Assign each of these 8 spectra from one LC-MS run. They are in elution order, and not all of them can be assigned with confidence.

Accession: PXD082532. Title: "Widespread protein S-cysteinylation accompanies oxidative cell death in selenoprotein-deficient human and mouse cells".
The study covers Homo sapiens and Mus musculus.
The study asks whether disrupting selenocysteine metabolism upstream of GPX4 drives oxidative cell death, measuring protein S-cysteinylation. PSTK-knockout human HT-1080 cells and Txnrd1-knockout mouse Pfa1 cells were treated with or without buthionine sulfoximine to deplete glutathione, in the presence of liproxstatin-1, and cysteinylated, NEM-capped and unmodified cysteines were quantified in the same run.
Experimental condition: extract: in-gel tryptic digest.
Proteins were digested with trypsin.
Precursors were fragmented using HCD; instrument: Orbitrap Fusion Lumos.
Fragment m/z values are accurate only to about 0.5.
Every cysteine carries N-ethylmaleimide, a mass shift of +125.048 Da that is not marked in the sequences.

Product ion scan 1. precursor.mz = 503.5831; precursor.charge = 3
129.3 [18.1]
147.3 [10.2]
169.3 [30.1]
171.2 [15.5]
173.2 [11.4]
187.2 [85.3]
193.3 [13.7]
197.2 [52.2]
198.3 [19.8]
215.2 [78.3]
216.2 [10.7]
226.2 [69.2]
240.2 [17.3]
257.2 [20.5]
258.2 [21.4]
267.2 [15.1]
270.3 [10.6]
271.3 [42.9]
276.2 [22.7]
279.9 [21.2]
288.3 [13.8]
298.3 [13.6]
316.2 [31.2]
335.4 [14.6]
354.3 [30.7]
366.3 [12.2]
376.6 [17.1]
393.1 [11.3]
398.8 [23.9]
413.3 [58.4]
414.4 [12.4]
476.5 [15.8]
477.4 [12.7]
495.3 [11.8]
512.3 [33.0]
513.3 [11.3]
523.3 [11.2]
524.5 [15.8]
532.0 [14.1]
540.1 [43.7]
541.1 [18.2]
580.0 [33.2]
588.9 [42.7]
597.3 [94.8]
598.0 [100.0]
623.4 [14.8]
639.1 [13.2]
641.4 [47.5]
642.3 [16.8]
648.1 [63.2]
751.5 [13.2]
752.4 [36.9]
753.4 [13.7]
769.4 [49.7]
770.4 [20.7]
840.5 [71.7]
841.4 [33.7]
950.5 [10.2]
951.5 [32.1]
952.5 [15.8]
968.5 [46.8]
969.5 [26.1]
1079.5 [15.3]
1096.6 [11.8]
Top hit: [Acetyl]-TATPQQAQEVHEK (strong, 85%); something else (very weak, 15%)
Explained intensity: 53%
Ions assigned: y1 (147.3); y2 (276.2); y4 (512.3); y5 (641.4); y6 (769.4); y7 (840.5); y8 (968.5); y10++ (597.3); y10+++ (398.8); y11++ (648.1); b2 (215.2); b3 (316.2); b6++ (335.4); y2-H2O (258.2); y4-NH3 (495.3); y5-H2O (623.4); y6-H2O (751.5); y8-H2O (950.5); b3-H2O (298.3); b5-H2O (523.3); a2 (187.2); a3 (288.3); y3 or b4 (413.3); y9-NH3 or b10-NH3 (1079.5); y9 or b10 (1096.6); y4 isotope (513.3); y5 isotope (642.3); y6 isotope (770.4); y7 isotope (841.4); y8 isotope (969.5)

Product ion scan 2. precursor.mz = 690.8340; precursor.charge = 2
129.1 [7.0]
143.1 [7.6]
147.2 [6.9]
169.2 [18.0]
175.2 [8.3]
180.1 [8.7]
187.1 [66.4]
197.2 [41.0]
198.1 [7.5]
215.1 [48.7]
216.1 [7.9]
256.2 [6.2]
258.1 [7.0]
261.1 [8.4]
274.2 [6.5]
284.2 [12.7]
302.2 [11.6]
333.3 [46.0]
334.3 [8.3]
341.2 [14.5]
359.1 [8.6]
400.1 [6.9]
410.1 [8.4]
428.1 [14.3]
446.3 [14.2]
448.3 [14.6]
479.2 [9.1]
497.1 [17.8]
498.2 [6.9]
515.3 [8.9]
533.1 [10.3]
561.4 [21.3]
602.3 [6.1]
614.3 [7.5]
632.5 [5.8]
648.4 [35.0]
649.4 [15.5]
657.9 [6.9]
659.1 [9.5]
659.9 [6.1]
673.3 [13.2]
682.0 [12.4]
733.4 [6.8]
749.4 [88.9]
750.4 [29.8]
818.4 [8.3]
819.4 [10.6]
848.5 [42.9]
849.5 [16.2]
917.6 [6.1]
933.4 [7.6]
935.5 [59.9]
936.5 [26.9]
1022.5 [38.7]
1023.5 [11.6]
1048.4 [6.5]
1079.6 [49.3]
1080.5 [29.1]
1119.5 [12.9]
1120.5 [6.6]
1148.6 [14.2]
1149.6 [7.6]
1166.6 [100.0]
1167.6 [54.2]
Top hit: [Acetyl]-TASGSSVTSLDGTR (moderate, 75%); something else (very weak, 25%)
Ions assigned: y1 (175.2); y3 (333.3); y4 (448.3); y5 (561.4); y6 (648.4); y7 (749.4); y8 (848.5); y9 (935.5); y10 (1022.5); y11 (1079.6); y12 (1166.6); b2 (215.1); b3 (302.2); b4 (359.1); b5 (446.3); b6 (533.1); b7 (632.5); b8 (733.4); b10 (933.4); b11 (1048.4); y2-H2O (258.1); y9-H2O (917.6); y12-H2O (1148.6); b2-H2O (197.2); b3-H2O (284.2); b4-H2O (341.2); b5-H2O (428.1); b6-H2O (515.3); b7-H2O (614.3); a2 (187.1); a3 (274.2); precursor-H2O++ (682.0); y6 isotope (649.4); y7 isotope (750.4); y8 isotope (849.5); y9 isotope (936.5); y10 isotope (1023.5); y11 isotope (1080.5); y12 isotope (1167.6)

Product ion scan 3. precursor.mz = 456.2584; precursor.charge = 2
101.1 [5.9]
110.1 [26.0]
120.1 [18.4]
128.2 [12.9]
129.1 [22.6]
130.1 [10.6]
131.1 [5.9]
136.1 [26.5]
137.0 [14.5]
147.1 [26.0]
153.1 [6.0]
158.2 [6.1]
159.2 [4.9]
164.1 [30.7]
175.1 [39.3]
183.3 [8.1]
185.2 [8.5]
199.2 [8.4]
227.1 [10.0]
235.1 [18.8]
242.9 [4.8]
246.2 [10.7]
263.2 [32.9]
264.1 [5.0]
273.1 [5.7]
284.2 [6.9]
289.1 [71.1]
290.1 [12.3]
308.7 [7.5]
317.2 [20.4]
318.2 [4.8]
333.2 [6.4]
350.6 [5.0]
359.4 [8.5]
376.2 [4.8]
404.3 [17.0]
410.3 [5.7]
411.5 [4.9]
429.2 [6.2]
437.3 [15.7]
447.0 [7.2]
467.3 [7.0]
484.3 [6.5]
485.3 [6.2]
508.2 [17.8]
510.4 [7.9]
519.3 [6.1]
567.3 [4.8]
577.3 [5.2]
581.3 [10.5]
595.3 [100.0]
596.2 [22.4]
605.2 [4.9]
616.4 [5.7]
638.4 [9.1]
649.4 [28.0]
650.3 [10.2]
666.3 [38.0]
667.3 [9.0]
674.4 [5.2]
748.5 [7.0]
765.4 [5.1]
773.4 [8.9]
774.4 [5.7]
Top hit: [Delta:H(2)C(2)]-HVFGQAVK (strong, 85%); something else (very weak, 15%)
Explained intensity: 52%
Ions assigned: y1 (147.1); y2 (246.2); y3 (317.2); y6 (649.4); b1 (164.1); b2 (263.2); b3 (410.3); b4 (467.3); b5 (595.3); b6 (666.3); b7 (765.4); y1-H2O (129.1); y5-H2O (484.3); b5-H2O (577.3); a1 (136.1); a2 (235.1); a5 (567.3); imm H (110.1); imm F (120.1); b5 isotope (596.2); y6 isotope (650.3); b6 isotope (667.3)

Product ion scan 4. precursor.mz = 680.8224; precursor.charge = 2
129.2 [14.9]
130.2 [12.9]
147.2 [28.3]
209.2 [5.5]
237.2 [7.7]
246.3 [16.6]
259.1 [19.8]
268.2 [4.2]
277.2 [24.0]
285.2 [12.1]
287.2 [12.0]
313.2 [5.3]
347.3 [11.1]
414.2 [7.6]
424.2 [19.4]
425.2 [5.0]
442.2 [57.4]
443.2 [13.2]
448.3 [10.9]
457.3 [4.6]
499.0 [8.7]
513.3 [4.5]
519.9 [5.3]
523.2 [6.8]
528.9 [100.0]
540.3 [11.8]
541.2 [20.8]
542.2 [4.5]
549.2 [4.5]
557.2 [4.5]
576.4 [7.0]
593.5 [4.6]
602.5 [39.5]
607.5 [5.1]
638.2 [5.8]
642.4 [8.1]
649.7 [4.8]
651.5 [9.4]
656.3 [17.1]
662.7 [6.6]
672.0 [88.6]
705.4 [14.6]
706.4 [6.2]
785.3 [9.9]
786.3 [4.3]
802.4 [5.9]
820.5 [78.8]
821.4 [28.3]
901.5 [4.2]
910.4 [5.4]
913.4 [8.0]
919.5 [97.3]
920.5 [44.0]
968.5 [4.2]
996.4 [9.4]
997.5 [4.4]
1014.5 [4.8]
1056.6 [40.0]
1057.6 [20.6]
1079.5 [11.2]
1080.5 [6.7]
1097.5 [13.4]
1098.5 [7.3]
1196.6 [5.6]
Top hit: [Acetyl]-DFHVDEQTTVK (weak, 60%); something else (weak, 40%)
Ions assigned: y1 (147.2); y2 (246.3); y3 (347.3); y4 (448.3); y5 (576.4); y6 (705.4); y7 (820.5); y8 (919.5); y9 (1056.6); y9++ (528.9); y10++ (602.5); b3 (442.2); b4 (541.2); b5 (656.3); b6 (785.3); b7 (913.4); b8 (1014.5); y1-H2O (129.2); y7-H2O (802.4); y8-H2O (901.5); b2-H2O (287.2); b3-H2O (424.2); b4-H2O (523.2); b5-H2O (638.2); b8-H2O (996.4); b9-H2O (1097.5); b10-H2O (1196.6); a2 (277.2); a3 (414.2); a4 (513.3); precursor-H2O++ (672.0); b3 isotope (443.2); b4 isotope (542.2); y6 isotope (706.4); b6 isotope (786.3); y7 isotope (821.4); y8 isotope (920.5); y9 isotope (1057.6)

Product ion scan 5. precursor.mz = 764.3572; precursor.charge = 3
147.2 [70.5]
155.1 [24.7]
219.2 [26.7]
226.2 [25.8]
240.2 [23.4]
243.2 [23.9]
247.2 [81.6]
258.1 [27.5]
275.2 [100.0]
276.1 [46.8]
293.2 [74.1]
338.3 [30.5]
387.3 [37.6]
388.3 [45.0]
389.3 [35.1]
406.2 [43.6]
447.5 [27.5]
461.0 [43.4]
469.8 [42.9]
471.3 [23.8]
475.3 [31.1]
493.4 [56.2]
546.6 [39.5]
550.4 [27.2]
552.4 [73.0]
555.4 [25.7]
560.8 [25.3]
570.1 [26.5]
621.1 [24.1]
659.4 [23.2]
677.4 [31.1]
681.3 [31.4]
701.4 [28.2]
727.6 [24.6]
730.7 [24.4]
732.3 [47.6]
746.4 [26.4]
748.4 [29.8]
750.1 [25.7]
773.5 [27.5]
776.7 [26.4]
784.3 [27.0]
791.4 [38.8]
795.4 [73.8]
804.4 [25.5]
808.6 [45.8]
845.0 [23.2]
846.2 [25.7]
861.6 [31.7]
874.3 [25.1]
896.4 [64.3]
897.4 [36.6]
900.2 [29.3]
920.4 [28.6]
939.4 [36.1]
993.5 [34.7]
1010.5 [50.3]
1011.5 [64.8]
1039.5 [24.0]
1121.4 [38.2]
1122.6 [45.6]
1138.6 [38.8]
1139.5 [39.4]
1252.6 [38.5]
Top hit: [Acetyl]-LHISPSNM[Oxidation]TNQNTNEYLEK (strong, 85%); something else (very weak, 15%)
Explained intensity: 53%
Ions assigned: y1 (147.2); y2 (276.1); y3 (389.3); y4 (552.4); y5 (681.3); y6 (795.4); y7 (896.4); y8 (1010.5); y9 (1138.6); y9++ (570.1); y10 (1252.6); y15++ (900.2); b2 (293.2); b3 (406.2); b4 (493.4); b4++ (247.2); b7 (791.4); b8++ (469.8); b9 (1039.5); y2-H2O (258.1); y9-H2O++ (560.8); b2-H2O (275.2); b4-H2O (475.3); b6-H2O (659.4); b8-H2O (920.4); b15-H2O++ (861.6); b6 or y11++ (677.4); y7 isotope (897.4)

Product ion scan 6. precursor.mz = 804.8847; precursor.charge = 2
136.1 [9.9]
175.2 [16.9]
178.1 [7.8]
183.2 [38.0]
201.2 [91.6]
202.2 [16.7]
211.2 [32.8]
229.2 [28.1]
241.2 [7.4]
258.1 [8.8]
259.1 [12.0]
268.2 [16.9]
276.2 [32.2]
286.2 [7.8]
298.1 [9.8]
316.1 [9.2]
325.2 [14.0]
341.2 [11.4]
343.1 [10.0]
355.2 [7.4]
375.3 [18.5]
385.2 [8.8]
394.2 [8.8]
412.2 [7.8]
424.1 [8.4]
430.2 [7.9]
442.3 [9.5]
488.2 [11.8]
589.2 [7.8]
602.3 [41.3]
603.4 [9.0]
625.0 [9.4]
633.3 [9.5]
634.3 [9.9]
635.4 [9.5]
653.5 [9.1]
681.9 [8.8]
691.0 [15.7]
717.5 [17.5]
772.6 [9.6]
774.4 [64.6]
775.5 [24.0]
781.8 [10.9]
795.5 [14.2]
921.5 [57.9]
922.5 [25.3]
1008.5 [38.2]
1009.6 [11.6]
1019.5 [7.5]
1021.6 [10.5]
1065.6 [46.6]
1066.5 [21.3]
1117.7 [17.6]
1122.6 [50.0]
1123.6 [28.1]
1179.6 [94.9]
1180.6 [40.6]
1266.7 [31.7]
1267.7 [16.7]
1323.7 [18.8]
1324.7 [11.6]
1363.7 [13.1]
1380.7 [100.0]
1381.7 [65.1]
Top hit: no reliable match

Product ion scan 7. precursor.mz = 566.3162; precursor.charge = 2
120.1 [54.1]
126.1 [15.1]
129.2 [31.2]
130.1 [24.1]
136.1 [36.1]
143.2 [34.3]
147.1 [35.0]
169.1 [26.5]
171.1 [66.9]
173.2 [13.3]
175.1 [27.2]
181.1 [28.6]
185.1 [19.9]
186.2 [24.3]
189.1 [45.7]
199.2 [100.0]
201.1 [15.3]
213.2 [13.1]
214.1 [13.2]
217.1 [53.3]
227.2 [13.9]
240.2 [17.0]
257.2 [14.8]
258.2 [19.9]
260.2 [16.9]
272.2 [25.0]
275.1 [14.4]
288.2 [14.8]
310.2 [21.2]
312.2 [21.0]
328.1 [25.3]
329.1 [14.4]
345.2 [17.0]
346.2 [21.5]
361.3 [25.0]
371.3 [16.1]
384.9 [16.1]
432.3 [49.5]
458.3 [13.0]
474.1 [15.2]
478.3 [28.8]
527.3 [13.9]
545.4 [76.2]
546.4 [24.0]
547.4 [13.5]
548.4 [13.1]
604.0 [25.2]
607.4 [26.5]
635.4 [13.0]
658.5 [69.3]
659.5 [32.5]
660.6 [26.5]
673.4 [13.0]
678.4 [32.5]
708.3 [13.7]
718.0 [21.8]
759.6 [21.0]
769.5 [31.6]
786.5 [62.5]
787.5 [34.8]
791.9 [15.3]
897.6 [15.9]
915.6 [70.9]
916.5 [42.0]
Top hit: [Acetyl]-SSEQILATLK (strong, 85%); something else (very weak, 15%)
Explained intensity: 47%
Ions assigned: y1 (147.1); y2 (260.2); y3 (361.3); y4 (432.3); y5 (545.4); y6 (658.5); y7 (786.5); y8 (915.6); y8++ (458.3); b2 (217.1); b3 (346.2); b4 (474.1); y1-H2O (129.2); y5-H2O (527.3); b2-H2O (199.2); b3-H2O (328.1); a2 (189.1); y5 isotope (546.4); y6 isotope (659.5); y7 isotope (787.5); y8 isotope (916.5)

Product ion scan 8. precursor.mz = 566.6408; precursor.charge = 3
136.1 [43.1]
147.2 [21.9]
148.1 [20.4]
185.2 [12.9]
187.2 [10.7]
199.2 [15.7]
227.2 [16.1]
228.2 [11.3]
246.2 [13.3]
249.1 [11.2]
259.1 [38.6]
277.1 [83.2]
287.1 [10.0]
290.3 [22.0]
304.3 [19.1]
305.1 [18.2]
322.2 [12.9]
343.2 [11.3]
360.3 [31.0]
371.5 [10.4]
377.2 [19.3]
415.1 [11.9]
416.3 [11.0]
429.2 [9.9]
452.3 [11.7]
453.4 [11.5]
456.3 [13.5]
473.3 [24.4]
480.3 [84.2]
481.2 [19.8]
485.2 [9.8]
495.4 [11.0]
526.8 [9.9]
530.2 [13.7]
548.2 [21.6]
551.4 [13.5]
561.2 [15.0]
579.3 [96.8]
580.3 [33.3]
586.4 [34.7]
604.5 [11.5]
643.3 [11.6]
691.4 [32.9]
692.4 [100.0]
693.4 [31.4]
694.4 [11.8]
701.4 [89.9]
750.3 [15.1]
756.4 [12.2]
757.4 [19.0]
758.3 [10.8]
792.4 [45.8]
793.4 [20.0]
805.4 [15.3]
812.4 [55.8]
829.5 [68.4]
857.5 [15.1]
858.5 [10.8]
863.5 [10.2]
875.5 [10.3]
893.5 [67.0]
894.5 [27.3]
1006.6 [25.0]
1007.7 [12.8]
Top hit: [Acetyl]-HSNVVILTTSNITEK (moderate, 75%); something else (very weak, 25%)
Ions assigned: y1 (147.2); y3 (377.2); y5 (604.5); y6 (691.4); y7 (792.4); y8 (893.5); y9 (1006.6); b4 (480.3); b5 (579.3); b5++ (290.3); b6 (692.4); b7 (805.4); b2-H2O (249.1); a5 or y10-H2O++ (551.4); b4 isotope (481.2); b5 isotope (580.3); b6 isotope (693.4); y7 isotope (793.4); y8 isotope (894.5)